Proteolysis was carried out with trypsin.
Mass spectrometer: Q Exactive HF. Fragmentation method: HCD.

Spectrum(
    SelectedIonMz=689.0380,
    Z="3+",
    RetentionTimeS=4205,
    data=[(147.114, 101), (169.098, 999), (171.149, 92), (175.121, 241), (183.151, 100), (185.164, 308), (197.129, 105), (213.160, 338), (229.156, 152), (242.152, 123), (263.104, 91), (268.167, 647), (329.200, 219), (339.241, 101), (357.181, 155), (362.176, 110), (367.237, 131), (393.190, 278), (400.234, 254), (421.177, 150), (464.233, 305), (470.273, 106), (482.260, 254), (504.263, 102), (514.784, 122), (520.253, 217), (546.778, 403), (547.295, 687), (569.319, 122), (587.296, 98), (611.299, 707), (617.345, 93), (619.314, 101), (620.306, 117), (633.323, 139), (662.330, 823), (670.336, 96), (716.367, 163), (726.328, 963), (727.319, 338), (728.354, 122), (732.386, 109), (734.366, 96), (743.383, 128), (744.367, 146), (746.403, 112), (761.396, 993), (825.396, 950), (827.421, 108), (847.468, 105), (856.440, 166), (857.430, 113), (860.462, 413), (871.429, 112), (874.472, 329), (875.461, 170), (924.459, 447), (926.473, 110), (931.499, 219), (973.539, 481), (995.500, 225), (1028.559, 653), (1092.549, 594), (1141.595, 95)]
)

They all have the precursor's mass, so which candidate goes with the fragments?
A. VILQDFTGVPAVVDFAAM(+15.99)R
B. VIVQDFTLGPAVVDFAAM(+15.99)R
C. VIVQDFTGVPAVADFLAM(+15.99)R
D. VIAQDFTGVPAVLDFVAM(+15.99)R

A, namely VILQDFTGVPAVVDFAAM(+15.99)R.

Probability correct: 99%
Annotated peaks:
- internal PA, 169.098
- y7-CH4SO, 761.396
- y6, 726.328
- y7, 825.396
- y6-CH4SO, 662.330
- y5, 611.299
- y10-CH4SO, 1028.559
- internal VPA, 268.167
- y10, 1092.549
- b9, 973.539
- y8, 924.459
- y8-CH4SO, 860.462
- y10 2+, 546.778
- b2, 213.160
- b8, 874.472
- a2, 185.164
- y4, 464.233
- y3, 393.190
- y4-CH4SO, 400.234
- internal PAVVD, 482.260
- y1, 175.121
- y9, 995.500
- y9-CH4SO, 931.499
- b8-H2O, 856.440
- internal VPAV, 367.237
- internal LQ, 242.152
- b5, 569.319
- y10-CH4SO 2+, 514.784
- b8-NH3, 857.430
- internal VP, 197.129
- y11-H2O 2+, 587.296
- internal DF, 263.104